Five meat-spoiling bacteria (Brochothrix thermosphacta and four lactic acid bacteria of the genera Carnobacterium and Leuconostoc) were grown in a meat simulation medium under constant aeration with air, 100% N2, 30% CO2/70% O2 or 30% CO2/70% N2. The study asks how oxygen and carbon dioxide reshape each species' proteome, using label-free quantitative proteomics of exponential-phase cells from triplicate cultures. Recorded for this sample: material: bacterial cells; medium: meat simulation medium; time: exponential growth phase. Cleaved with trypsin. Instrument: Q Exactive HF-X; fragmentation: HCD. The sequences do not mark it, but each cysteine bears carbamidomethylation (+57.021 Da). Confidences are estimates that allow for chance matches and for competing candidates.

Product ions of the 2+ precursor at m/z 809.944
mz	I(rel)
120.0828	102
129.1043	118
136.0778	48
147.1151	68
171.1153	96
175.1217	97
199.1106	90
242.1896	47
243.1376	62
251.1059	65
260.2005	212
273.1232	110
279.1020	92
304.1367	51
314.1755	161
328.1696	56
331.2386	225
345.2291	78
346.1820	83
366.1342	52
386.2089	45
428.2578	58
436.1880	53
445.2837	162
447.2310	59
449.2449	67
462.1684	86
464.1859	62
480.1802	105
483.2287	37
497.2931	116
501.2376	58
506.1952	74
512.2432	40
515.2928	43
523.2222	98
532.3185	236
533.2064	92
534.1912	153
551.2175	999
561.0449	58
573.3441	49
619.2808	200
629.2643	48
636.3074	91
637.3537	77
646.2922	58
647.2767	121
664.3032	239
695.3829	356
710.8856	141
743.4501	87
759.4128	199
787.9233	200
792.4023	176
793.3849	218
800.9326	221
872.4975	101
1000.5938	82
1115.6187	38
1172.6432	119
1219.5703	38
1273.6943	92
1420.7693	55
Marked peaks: y1 +R = 175.1217, y3 +AV = 345.2291, y5 +VE = 573.3441, y7 +AV = 743.4501, y8 +E = 872.4975, y9 +K = 1000.5938, y10 +D = 1115.6187, y11 +G = 1172.6432, y12 +T = 1273.6943, y12 2+ = 637.3537, y13 +F = 1420.7693, y13 2+ = 710.8856, y14 2+ +P = 759.4128, b2 +TP = 199.1106, b3 +F = 346.1820, b4 +T = 447.2310, b6 +GD = 619.2808, b3-H2O = 328.1696, a2 = 171.1153, precursor-H2O 2+ = 800.9326, internal KEAV = 428.2578, immonium F = 120.0828
Candidate: TPFTGDKEAVVEAVR (confidence 90%)
PTMs: none; Elemental formula: C71H115N19O24; Bonds covered: 11 of 14; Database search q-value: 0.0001; Protein match: 6-phosphogluconate dehydrogenase, decarboxylating (gndA, A0A1D2LDY5); Precursor neutral mass: 1617.873 Da